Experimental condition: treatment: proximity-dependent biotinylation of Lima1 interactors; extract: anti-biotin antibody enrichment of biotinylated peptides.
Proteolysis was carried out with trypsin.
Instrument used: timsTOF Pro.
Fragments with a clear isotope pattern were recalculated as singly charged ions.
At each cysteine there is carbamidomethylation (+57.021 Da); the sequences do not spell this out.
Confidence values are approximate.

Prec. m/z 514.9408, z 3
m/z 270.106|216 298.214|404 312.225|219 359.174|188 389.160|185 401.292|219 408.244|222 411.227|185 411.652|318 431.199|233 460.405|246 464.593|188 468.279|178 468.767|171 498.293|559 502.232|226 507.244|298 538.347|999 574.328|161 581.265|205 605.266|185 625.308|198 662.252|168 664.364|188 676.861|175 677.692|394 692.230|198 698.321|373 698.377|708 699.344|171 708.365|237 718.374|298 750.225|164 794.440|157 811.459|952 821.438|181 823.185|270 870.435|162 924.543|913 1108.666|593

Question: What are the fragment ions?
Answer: 401.292 = y3 +ILR, 538.347 = y4 +H, 698.377 = y5 +C, 811.459 = y6 +L, 924.543 = y7 +I, 498.293 = y8^2+ +A, 1108.666 = y9 +L, 794.440 = y6-NH3, 270.106 = b3-H2O, 298.214 = int. LAI

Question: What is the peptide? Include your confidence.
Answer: AESM[+15.9949]LAILCHILR 0.99